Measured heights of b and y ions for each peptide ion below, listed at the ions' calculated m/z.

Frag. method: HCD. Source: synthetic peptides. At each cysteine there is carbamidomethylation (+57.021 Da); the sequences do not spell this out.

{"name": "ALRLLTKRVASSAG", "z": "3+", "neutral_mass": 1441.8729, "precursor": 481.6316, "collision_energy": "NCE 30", "peaks": {"147.0764": [25, "y2"], "234.1084": [2, "y3"], "284.2025": [2, "b5^2+"], "334.7263": [2, "b6^2+"], "341.2296": [2, "b3"], "454.3136": [3, "b4"], "476.8244": [3, "b8^2+"], "526.3586": [1, "b9^2+"], "561.8771": [14, "b10^2+"], "567.3977": [5, "b5"], "605.3931": [15, "b11^2+"], "647.3471": [1, "y7"], "648.9092": [100, "b12^2+"], "668.4454": [2, "b6"], "684.4277": [43, "b13^2+"], "775.4421": [2, "y8"]}}

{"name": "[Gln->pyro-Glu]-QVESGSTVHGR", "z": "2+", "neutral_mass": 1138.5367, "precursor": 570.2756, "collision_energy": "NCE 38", "peaks": {"175.1190": [19, "y1"], "211.1077": [36, "b2"], "232.1404": [71, "y2"], "285.1613": [7, "y5^2+"], "328.6774": [11, "y6^2+"], "340.1503": [25, "b3"], "357.1881": [13, "y7^2+"], "369.1993": [100, "y3"], "400.7041": [20, "y8^2+"], "427.1823": [8, "b4"], "465.2254": [3, "y9^2+"], "468.2677": [44, "y4"], "484.2038": [7, "b5"], "569.3154": [40, "y5"], "571.2358": [2, "b6"], "656.3475": [33, "y6"], "713.3689": [61, "y7"], "800.4009": [59, "y8"], "908.4108": [1, "b9"], "929.4435": [12, "y9"]}}

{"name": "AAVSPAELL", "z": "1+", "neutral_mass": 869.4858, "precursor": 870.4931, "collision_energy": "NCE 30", "peaks": {"132.1019": [9, "y1"], "143.0815": [7, "b2"], "242.1499": [19, "b3"], "245.1860": [6, "y2"], "329.1819": [25, "b4"], "374.2286": [6, "y3"], "426.2347": [7, "b5"], "497.2718": [9, "b6"], "542.3184": [100, "y5"], "626.3144": [20, "b7"], "629.3505": [23, "y6"], "739.3985": [13, "b8"]}}

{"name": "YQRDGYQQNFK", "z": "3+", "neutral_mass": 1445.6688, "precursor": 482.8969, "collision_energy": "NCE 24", "peaks": {"147.1128": [8, "y1"], "224.6188": [2, "b3^2+"], "268.6450": [2, "y4^2+"], "282.1323": [3, "b4^2+"], "292.1292": [11, "b2"], "294.1812": [7, "y2"], "310.6430": [3, "b5^2+"], "332.6743": [8, "y5^2+"], "392.1747": [11, "b6^2+"], "408.2242": [12, "y3"], "414.2060": [5, "y6^2+"], "442.7167": [2, "y7^2+"], "448.2303": [2, "b3"], "456.2039": [17, "b7^2+"], "520.2332": [7, "b8^2+"], "536.2827": [45, "y4"], "563.2573": [6, "b4"], "577.2547": [6, "b9^2+"], "578.2807": [82, "y9^2+"], "620.2787": [26, "b5"], "642.3100": [100, "y10^2+"], "650.7889": [3, "b10^2+"], "664.3413": [47, "y5"], "783.3420": [23, "b6"], "827.4046": [2, "y6"], "884.4261": [2, "y7"], "911.4006": [6, "b7"], "999.4531": [1, "y8"]}}

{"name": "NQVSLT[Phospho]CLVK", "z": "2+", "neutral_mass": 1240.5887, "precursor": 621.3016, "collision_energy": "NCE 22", "peaks": {"147.1128": [26, "y1"], "243.1088": [100, "b2"], "246.1812": [8, "y2"], "342.1772": [44, "b3"], "429.2092": [7, "b4"], "519.2960": [11, "y4"], "564.2802": [14, "y9^2+"], "700.3099": [12, "y5"], "813.3940": [8, "y6"], "900.4260": [81, "y7"], "996.4220": [3, "b8"], "999.4944": [84, "y8"], "1095.4905": [5, "b9"]}}

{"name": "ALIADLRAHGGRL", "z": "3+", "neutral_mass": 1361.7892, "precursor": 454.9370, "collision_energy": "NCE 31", "peaks": {"132.1019": [3, "y1"], "185.1284": [19, "b2"], "298.2125": [3, "b3"], "383.7252": [10, "y7^2+"], "402.2459": [2, "y4"], "440.2672": [64, "y8^2+"], "497.7807": [20, "y9^2+"], "533.2993": [91, "y10^2+"], "539.3049": [1, "y5"], "589.8412": [100, "y11^2+"], "610.3420": [2, "y6"], "646.3833": [7, "y12^2+"]}}

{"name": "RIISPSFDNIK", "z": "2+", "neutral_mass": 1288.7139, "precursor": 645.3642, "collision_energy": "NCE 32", "peaks": {"147.1128": [46, "y1"], "260.1969": [21, "y2"], "270.1924": [4, "b2"], "374.2398": [22, "y3"], "383.2765": [19, "b3"], "458.7480": [7, "b8^2+"], "470.3085": [26, "b4"], "489.2667": [7, "y4"], "515.7695": [4, "b9^2+"], "572.3115": [5, "b10^2+"], "654.3933": [31, "b6"], "723.3672": [2, "y6"], "801.4617": [20, "b7"], "820.4199": [6, "y7"], "907.4520": [6, "y8"], "916.4887": [99, "b8"], "1020.5360": [3, "y9"], "1030.5316": [100, "b9"], "1133.6201": [3, "y10"], "1143.6157": [23, "b10"]}}

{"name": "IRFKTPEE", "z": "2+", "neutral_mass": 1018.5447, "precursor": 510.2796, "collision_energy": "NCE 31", "peaks": {"148.0604": [14, "y1"], "270.1924": [11, "b2"], "277.1030": [14, "y2"], "372.2318": [26, "b6^2+"], "374.1558": [100, "y3"], "436.7531": [63, "b7^2+"], "475.2035": [18, "y4"], "545.3558": [55, "b4"], "646.4035": [53, "b5"], "872.4988": [11, "b7"]}}

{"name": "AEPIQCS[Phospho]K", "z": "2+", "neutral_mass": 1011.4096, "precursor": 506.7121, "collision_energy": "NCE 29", "peaks": {"147.1128": [7, "y1"], "201.0870": [57, "b2"], "298.1397": [5, "b3"], "406.6722": [84, "y6^2+"], "474.1418": [9, "y3"], "602.2004": [9, "y4"], "812.3372": [100, "y6"]}}

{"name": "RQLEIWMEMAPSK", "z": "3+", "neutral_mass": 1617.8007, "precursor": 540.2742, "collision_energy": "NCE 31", "peaks": {"147.1128": [24, "y1"], "234.1448": [8, "y2"], "264.1505": [2, "b4^2+"], "285.1670": [3, "b2"], "331.1976": [71, "y3"], "397.1828": [6, "y7^2+"], "398.2510": [8, "b3"], "402.2347": [27, "y4"], "413.7321": [9, "b6^2+"], "479.2524": [3, "b7^2+"], "490.2224": [2, "y8^2+"], "527.2936": [71, "b4"], "533.2752": [27, "y5"], "640.3777": [100, "b5"], "662.3178": [55, "y6"], "793.3583": [43, "y7"], "826.4570": [50, "b6"], "957.4975": [7, "b7"], "979.4376": [8, "y8"], "1086.5400": [7, "b8"]}}